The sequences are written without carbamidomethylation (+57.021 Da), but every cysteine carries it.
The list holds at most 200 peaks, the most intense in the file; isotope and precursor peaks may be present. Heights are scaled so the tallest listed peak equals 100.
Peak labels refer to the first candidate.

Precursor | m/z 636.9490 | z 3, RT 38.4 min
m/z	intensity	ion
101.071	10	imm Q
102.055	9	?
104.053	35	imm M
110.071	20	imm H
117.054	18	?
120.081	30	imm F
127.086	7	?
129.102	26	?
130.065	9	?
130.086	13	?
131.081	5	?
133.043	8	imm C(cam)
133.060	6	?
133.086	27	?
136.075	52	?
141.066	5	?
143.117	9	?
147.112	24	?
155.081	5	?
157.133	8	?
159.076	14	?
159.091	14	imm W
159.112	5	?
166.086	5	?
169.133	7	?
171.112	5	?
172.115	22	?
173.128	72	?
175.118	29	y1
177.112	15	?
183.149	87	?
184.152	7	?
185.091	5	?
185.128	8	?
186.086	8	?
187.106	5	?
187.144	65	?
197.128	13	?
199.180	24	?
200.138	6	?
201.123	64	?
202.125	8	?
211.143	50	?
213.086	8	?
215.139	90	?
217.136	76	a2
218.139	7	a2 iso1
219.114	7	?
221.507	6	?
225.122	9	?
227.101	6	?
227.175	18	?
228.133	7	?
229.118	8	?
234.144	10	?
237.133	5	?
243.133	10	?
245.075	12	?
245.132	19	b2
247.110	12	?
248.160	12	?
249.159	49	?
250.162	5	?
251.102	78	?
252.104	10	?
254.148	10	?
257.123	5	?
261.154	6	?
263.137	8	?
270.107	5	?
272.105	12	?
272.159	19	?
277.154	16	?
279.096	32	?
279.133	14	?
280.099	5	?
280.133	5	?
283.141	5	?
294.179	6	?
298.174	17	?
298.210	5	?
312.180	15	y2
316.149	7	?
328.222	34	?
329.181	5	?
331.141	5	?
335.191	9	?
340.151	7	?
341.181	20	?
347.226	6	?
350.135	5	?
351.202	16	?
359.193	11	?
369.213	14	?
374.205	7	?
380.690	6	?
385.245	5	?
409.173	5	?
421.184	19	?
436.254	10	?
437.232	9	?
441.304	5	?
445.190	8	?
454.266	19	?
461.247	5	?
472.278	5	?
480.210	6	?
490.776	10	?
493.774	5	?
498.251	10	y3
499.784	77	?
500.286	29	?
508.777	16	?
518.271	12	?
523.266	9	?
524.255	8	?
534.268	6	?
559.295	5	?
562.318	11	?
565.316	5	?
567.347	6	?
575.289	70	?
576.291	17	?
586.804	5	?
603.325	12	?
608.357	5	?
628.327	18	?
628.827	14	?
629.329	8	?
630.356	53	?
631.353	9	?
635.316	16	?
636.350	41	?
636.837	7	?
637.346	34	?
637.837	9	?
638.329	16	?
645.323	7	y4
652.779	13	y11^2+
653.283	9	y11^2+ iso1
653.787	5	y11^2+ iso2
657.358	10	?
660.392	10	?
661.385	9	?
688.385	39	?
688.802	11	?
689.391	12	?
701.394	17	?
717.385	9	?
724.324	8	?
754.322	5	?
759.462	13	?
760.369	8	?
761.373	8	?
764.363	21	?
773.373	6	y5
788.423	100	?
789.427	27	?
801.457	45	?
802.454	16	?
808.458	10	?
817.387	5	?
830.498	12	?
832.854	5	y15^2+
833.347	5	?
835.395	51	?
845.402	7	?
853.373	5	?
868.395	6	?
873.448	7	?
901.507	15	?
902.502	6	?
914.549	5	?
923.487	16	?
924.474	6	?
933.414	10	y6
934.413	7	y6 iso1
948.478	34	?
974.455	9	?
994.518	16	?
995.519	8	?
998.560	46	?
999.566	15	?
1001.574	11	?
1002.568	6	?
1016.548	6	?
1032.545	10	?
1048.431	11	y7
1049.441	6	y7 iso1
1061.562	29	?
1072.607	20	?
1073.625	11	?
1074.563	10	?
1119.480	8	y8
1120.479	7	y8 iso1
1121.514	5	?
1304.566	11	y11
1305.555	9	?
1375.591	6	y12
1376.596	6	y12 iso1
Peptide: MLGTMAGGAADCQFWHR (moderate)
Neutral mass: 1907.825 Da

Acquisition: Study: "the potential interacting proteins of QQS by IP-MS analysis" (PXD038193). organism=Arabidopsis thaliana. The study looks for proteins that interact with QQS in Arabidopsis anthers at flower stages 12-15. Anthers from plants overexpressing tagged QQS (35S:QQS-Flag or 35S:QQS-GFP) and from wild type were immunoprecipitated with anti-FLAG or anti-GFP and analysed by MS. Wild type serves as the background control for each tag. The sample: material: anthers; time: flower stage 12-15; genotype: QQS overexpression (35S:QQS-Flag); extract: anti-FLAG immunoprecipitation. The digesting enzyme was trypsin. Measured on LTQ (HCD).